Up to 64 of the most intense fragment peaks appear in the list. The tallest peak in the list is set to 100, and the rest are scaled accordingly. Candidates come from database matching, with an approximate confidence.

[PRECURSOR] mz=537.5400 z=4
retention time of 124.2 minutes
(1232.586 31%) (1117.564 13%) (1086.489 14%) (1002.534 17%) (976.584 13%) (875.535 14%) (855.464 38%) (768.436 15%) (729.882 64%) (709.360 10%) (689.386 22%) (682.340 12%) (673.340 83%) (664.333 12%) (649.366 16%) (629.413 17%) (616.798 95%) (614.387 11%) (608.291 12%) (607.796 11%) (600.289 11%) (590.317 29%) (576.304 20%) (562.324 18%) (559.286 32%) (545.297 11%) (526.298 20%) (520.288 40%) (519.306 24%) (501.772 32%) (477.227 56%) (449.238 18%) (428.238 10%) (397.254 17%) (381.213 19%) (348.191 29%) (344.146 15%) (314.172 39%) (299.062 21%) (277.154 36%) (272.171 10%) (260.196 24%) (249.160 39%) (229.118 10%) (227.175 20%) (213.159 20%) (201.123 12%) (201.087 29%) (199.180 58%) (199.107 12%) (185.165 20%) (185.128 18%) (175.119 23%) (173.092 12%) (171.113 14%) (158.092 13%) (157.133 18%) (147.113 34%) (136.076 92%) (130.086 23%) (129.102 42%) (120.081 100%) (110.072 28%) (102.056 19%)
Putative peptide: YLAEIVLIDDFSNKEHLK - 99%
Chemical formula: C99H155N23O30
Precursor mass error: -0.1 ppm
Protein: N-acetylgalactosaminyltransferase 7 (Galnt7, Q80VA0)
Organism: Mus musculus
Neutral mass: 2146.131 Da
Order taken from the database: Y1-L2, E4-I5, N13-K14
Fragment assignments:
(1232.586 31%) [y10] (1117.564 13%) [y9] (1086.489 14%) [?] (1002.534 17%) [y8] (976.584 13%) [?] (875.535 14%) [?] (855.464 38%) [y7] (768.436 15%) [y6] (729.882 64%) [y12++] (709.360 10%) [?] (689.386 22%) [b6] (682.340 12%) [?] (673.340 83%) [y11++] (664.333 12%) [y11-H2O++] (649.366 16%) [?] (629.413 17%) [?] (616.798 95%) [y10++] (614.387 11%) [?] (608.291 12%) [?] (607.796 11%) [y10-H2O++] (600.289 11%) [?] (590.317 29%) [b5] (576.304 20%) [?] (562.324 18%) [a5] (559.286 32%) [y9++] (545.297 11%) [?] (526.298 20%) [y4] (520.288 40%) [?] (519.306 24%) [?] (501.772 32%) [y8++] (477.227 56%) [?] (449.238 18%) [?] (428.238 10%) [y7++] (397.254 17%) [y3] (381.213 19%) [?] (348.191 29%) [b3] (344.146 15%) [int(IDD)] (314.172 39%) [int(LAE)] (299.062 21%) [?] (277.154 36%) [b2] (272.171 10%) [?] (260.196 24%) [y2] (249.160 39%) [a2] (229.118 10%) [int(ID)] (227.175 20%) [int(LI)] (213.159 20%) [int(IV)] (201.123 12%) [int(ID-CO)] (201.087 29%) [int(AE)] (199.180 58%) [int(LI-CO)] (199.107 12%) [?] (185.165 20%) [int(IV-CO)] (185.128 18%) [int(LA)] (175.119 23%) [?] (173.092 12%) [int(AE-CO)] (171.113 14%) [?] (158.092 13%) [?] (157.133 18%) [int(LA-CO)] (147.113 34%) [y1] (136.076 92%) [Y immonium] (130.086 23%) [y1-NH3] (129.102 42%) [y1-H2O] (120.081 100%) [F immonium] (110.072 28%) [H immonium] (102.056 19%) [E immonium]

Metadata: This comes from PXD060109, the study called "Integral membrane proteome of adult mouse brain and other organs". Sample species: Mus musculus. Digestion was done with trypsin.